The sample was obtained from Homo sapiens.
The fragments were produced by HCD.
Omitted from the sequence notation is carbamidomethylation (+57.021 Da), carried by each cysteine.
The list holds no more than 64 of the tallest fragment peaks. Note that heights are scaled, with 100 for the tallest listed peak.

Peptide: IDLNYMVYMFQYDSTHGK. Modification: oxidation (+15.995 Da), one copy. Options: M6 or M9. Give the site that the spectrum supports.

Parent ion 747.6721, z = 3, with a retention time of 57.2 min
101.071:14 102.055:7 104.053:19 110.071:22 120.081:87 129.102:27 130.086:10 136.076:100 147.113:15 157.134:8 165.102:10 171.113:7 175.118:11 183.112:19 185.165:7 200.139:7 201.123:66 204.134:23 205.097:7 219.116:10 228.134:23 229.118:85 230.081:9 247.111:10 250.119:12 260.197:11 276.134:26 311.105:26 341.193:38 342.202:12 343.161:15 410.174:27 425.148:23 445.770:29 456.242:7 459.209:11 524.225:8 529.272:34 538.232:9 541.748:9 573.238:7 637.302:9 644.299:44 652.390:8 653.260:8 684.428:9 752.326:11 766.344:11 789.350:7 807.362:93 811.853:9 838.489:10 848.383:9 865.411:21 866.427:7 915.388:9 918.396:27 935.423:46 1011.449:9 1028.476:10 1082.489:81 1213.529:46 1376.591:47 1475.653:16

Checked against b7 at 865.411, y10 at 1213.529 and y11 at 1376.591: M6 fits, no fit for M9. Modified at M6: IDLNYM(ox)VYMFQYDSTHGK.

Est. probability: 0.99
Peak labels: 101.071 [imm(Q)]; 104.053 [imm(M)]; 110.071 [imm(H)]; 120.081 [imm(F)]; 129.102 [y1-H2O]; 130.086 [y1-NH3]; 136.076 [imm(Y)]; 147.113 [y1]; 200.139 [internal-LN-CO]; 201.123 [a2]; 204.134 [y2]; 219.116 [internal-M(ox)V-CO]; 228.134 [internal-LN]; 229.118 [b2]; 247.111 [internal-M(ox)V]; 276.134 [internal-FQ]; 311.105 [internal-YM(ox)]; 341.193 [y3]; 342.202 [b3]; 343.161 [internal-DLN]; 410.174 [internal-YM(ox)V]; 425.148 [internal-NYM(ox)]; 456.242 [b4]; 459.209 [y8-H2O²⁺]; 529.272 [y5]; 538.232 [internal-LNYM(ox)]; 541.748 [y9²⁺]; 573.238 [internal-YM(ox)VY]; 644.299 [y6]; 766.344 [b6]; 789.350 [y7-H2O]; 807.362 [y7]; 811.853 [y13²⁺]; 848.383 [b7-NH3]; 865.411 [b7]; 918.396 [y8-NH3]; 935.423 [y8]; 1011.449 [b8-NH3]; 1028.476 [b8]; 1082.489 [y9]; 1213.529 [y10]; 1376.591 [y11]; 1475.653 [y12]